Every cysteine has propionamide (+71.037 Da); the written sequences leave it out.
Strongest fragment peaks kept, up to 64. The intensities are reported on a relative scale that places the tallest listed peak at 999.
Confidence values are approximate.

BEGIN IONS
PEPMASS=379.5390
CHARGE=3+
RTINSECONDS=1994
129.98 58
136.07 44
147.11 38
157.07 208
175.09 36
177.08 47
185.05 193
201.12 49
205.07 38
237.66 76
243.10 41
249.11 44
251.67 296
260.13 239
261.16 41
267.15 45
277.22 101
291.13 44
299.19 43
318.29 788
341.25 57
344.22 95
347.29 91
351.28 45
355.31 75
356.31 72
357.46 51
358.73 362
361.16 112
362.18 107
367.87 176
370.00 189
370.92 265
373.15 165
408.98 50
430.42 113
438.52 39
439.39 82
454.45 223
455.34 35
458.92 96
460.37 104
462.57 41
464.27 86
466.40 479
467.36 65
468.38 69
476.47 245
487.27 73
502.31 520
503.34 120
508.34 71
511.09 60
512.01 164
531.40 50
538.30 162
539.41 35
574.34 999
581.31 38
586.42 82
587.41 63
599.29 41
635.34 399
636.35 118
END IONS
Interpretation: KMLEPYDLK - very strong, 98%
PTMs: none; Monoisotopic mass: 1135.5947 Da; Intensity explained: 34%; Cleavages seen: 3 of 8; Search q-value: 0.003
What each peak is: 147.11 y1, 538.30 y4, 635.34 y5, 318.29 y5 2+, 502.31 b4, 251.67 b4 2+, 599.29 b5, 581.31 b5-H2O, 260.13 b2 or y2, 430.42 b7-H2O 2+ or y7-H2O 2+, 439.39 y7 2+ or b7 2+, 136.07 imm(Y), 503.34 b4 13C, 539.41 y4 13C, 636.35 y5 13C

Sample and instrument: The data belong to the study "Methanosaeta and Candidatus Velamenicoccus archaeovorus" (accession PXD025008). Sample conditions: run type: fraction series; organism: Methanosaeta and Candidatus Velamenicoccus archaeovorus (enrichment culture); material: cells; medium: methanogenic medium with limonene as carbon source; fraction: gel slice 10. Digest: trypsin. The spectra come from LTQ Orbitrap Velos, and fragmentation was by CID. Fragment masses are of low resolution, good to about 0.5 m/z.